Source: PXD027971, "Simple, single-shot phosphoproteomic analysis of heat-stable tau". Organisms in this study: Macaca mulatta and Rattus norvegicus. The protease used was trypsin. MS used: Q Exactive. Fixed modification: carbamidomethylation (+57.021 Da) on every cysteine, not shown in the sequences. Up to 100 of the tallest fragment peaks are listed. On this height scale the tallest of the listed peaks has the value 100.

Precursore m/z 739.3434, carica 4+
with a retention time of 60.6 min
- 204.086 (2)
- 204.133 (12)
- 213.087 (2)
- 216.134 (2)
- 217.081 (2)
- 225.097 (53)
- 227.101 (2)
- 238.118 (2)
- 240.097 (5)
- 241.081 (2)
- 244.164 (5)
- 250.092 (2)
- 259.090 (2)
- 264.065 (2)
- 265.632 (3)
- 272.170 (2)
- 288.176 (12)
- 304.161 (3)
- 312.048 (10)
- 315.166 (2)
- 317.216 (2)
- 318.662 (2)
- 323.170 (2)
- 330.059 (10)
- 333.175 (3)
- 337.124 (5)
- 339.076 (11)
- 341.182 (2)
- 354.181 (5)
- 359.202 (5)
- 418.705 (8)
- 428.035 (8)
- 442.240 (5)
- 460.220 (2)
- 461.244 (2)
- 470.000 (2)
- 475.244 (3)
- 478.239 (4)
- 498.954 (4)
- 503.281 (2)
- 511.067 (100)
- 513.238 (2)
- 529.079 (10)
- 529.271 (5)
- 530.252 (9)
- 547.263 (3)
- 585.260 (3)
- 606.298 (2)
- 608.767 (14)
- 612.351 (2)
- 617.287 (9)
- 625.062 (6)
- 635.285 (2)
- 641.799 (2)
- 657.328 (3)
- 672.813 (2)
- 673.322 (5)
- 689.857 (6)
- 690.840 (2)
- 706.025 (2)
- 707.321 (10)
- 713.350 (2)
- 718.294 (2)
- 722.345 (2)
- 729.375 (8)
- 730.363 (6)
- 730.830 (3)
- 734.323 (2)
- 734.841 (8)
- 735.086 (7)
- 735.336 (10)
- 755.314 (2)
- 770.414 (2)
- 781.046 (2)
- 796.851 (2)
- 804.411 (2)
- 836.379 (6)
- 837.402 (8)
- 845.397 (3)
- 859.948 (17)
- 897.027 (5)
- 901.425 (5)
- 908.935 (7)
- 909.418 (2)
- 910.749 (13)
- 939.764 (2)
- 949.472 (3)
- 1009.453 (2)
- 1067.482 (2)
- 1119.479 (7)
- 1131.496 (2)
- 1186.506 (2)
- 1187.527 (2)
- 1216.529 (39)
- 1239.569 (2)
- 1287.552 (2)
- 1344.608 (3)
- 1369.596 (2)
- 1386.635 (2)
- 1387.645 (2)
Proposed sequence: HSPGVSKEDSEEQTVKPGPEEGTSEEGK
Reliability: very high, 99%
Other contenders: none found
Elemental formula: C121H192N34O52 | Matched intensity: 35% | Cleavages seen: 13 of 27 | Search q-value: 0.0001 | Neutral mass: 2953.344 Da | Stretches of unproven order: P3-V5, S6-K7, E8-D9, S10-E11, E12-T14, G18-E21, G22-E25, G27-K28
Ions assigned:
y2 204.133
y3 333.175
y7 707.321
y11 1119.479
y12 1216.529
y12^2 608.767
y13 1344.608
y13^2 672.813
y14^2 722.345
y17^2 901.425
y19^2 1009.453
y21^2 1131.496
y26^3 910.749
y27^3 939.764
b2 225.097
b5 478.239
y3-H2O 315.166
y14-H2O^2 713.350
b6-H2O 547.263
b8-H2O 804.411
b9-H2O^2 460.220
b15-H2O^2 796.851
p-H2O^4 734.841
p-NH3^4 735.086
int(SPGV) 341.182
p-NH3^4 M+1 735.336